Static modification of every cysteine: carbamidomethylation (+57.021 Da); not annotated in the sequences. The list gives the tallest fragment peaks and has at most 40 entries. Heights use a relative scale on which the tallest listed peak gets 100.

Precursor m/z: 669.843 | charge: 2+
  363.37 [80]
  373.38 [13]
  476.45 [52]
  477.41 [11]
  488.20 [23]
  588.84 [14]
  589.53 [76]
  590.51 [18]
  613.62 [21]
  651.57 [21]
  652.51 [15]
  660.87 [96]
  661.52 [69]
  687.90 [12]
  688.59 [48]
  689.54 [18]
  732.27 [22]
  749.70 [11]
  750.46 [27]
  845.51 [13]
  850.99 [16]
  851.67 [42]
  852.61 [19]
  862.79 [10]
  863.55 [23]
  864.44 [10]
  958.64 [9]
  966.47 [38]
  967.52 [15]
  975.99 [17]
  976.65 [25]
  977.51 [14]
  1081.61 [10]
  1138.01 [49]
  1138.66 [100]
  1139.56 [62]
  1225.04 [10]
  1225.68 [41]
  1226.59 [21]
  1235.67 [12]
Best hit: LSGDDYVLLSEK
Reliability: 0.99
Calculated monoisotopic mass: 1337.6715 Da
From protein: Co-chaperonin GroES (groES, B1XK80)
Protein positions: 85-96
Measured neutral mass: 1337.671 Da
Ion assignments: y10 = 1138.66, precursor-H2O^2+ = 660.87, y3 = 363.37, y5 = 589.53, y10 M+1 = 1139.56, y4 = 476.45, y6 = 688.59, y7 = 851.67, y11 = 1225.68, y8 = 966.47, b7 = 750.46, b9 = 976.65, b8 = 863.55, b5 = 488.20, y11^2+ = 613.62, y11 M+1 = 1226.59, y7 M+1 = 852.61, y6 M+1 = 689.54, y5 M+1 = 590.51, y8 M+1 = 967.52, b9 M+1 = 977.51, b4 = 373.38, b8-H2O = 845.51, y4 M+1 = 477.41, b8 M+1 = 864.44, y9 = 1081.61, b9-H2O = 958.64

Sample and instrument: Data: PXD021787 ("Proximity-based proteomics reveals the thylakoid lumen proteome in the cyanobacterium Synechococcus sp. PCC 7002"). The study covers Synechococcus sp. and Picosynechococcus sp. PCC 7002. Enzyme used for proteolysis: trypsin. Note that the instrument was Q Exactive HF-X. Expect fragment mass errors of up to 0.5 m/z.